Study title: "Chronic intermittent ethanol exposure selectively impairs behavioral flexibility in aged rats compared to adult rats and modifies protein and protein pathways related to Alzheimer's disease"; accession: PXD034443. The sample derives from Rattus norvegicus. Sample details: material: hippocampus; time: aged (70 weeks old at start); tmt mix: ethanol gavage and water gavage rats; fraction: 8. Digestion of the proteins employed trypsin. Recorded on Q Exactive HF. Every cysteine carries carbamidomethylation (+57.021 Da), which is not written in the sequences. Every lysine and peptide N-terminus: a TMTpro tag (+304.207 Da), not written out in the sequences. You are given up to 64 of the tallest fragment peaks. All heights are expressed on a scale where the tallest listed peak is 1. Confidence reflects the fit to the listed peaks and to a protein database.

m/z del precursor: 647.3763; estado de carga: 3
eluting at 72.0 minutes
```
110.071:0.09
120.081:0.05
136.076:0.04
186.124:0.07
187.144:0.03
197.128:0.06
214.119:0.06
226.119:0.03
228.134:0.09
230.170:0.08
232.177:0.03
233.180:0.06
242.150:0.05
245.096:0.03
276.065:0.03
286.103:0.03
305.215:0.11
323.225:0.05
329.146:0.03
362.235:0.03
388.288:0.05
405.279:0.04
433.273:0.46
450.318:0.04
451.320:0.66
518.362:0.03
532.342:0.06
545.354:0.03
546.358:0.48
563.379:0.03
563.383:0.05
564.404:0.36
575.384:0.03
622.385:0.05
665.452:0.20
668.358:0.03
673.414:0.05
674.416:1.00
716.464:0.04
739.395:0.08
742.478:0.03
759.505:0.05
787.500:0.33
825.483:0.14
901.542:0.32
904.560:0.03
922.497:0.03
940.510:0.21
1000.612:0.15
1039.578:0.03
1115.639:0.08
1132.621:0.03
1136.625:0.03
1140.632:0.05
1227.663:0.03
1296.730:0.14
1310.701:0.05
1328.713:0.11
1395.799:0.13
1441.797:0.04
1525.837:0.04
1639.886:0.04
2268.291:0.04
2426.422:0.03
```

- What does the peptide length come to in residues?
  The peptide has 11 residues.

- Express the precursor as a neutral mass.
  Evaluating 3 × (m/z − 1.00728) gives 1939.107 Da.

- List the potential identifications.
  1. QLQINVDCTLK (0.99)

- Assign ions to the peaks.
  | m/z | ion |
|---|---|
| 451.320 | y1 |
| 564.404 | y2 |
| 665.452 | y3 |
| 825.483 | y4 |
| 940.510 | y5 |
| 1039.578 | y6 |
| 433.273 | b1 |
| 546.358 | b2 |
| 674.416 | b3 |
| 787.500 | b4 |
| 901.542 | b5 |
| 1000.612 | b6 |
| 1115.639 | b7 |
| 922.497 | y5-H2O |
| 405.279 | a1 |
| 518.362 | a2 |
| 759.505 | a4 |
| 186.124 | internal NV-CO |
| 214.119 | internal NV |
| 228.134 | internal IN |
| 242.150 | internal LQ |
| 276.065 | internal DC |
| 329.146 | internal NVD |
| 305.215 | cleaved tag |